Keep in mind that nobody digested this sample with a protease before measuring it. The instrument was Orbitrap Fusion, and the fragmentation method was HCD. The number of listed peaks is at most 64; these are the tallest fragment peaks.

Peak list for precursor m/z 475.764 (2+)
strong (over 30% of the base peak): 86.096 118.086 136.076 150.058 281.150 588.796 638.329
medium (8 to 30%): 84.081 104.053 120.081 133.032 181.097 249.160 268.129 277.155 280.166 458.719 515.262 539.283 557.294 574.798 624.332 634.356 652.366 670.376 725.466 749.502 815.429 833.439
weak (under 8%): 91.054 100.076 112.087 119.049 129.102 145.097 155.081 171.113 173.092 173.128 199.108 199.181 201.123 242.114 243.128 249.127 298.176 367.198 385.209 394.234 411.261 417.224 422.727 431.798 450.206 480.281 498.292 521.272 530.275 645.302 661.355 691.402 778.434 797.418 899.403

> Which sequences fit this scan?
{"ATSPTVLYV": "secure, 99%"}

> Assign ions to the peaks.
136.076 immonium Y, 118.086 y1, 86.096 immonium L/I, 281.150 y2, 670.376 b7, 652.366 b7-H2O, 833.439 b8, 181.097 internal PT-H2O, 815.429 b8-H2O, 557.294 b6, 280.166 internal PTV-H2O, 539.283 b6-H2O, 277.155 internal LY, 249.160 internal LY-CO, 173.092 b2, 298.176 internal PTV, 155.081 b2-H2O, 145.097 a2, 242.114 b3-H2O, 394.234 y3, 199.108 internal PT, 778.434 y7, 100.076 y1-H2O, 691.402 y6, 411.261 internal PTVL, 171.113 internal PT-CO, 201.123 internal TV, 385.209 internal SPTV, 173.128 internal TV-CO

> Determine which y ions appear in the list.
y1, y2, y3, y6 and y7.

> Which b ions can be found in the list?
b2, b6, b7 and b8.

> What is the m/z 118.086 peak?
The peak at m/z 118.086 is y1: the last residue (V), charge 1+.